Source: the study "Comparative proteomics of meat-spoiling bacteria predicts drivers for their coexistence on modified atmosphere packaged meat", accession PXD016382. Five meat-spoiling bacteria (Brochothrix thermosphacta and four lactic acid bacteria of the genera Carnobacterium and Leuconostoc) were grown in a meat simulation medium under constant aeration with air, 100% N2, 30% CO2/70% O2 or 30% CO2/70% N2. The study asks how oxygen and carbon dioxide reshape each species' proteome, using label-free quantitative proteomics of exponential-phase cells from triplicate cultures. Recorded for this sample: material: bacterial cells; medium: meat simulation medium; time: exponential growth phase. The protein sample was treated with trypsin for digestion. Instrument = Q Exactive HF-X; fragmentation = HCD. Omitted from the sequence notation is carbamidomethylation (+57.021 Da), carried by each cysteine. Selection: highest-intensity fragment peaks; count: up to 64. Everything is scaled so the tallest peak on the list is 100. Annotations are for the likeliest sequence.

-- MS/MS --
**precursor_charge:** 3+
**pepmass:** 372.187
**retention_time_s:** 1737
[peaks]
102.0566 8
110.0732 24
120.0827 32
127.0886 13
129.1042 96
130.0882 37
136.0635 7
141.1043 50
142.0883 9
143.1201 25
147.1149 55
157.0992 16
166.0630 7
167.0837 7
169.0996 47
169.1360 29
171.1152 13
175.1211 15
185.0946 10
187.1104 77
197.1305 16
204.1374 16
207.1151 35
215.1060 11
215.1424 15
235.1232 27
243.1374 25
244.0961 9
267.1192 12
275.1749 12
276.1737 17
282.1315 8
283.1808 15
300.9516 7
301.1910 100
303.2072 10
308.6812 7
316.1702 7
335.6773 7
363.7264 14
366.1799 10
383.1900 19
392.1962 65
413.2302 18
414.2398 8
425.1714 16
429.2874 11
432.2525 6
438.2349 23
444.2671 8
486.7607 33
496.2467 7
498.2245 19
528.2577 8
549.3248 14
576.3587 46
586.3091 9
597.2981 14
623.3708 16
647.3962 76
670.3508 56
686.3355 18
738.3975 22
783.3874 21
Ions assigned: 110.07 -> immonium H | 120.08 -> immonium F | 157.10 -> a2 | 167.08 -> b2-H2O | 175.12 -> y1 | 185.09 -> b2 | 276.17 -> y2 | 366.18 -> parent-H2O³⁺ | 383.19 -> y7-H2O²⁺ | 392.20 -> y7²⁺ | 413.23 -> y3 | 528.26 -> y4 | 686.34 -> y6 | 783.39 -> y7
Possible sequences:
  PSFPGTDHTR: fair, 80%
Precursor neutral mass: 1113.539 Da